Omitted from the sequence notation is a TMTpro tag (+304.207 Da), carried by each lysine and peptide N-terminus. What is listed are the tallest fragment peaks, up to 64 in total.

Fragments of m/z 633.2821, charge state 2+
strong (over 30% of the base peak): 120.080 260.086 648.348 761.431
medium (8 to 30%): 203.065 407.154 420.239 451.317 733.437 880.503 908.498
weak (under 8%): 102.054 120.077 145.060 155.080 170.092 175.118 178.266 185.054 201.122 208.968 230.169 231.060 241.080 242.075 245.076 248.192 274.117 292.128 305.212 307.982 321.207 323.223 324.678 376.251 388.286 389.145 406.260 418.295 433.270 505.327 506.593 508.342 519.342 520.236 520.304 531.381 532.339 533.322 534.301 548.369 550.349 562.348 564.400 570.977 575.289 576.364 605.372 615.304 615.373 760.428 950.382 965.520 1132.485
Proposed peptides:
* DIDLFGS[Phospho]D | 99%
Elemental formula: C46[13C]7H82N9[15N]2O22P | Mass error: -4.2 ppm | Cleavages seen: 6 of 7 | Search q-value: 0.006 | Measured neutral mass: 1264.550 Da | Order not shown by the fragments: S7-D8
Peak annotations:
  120.08 imm(F)
  203.07 y2-98
  260.09 y3-98
  305.21 tag ion
  407.15 y4-98
  420.24 b1
  505.33 a2
  520.24 y5-98
  533.32 b2
  648.35 b3
  733.44 a4
  761.43 b4
  880.50 a5
  908.50 b5
  965.52 b6

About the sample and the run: Recorded for this sample: fraction: 5. Digestion: trypsin. Fragmentation | HCD.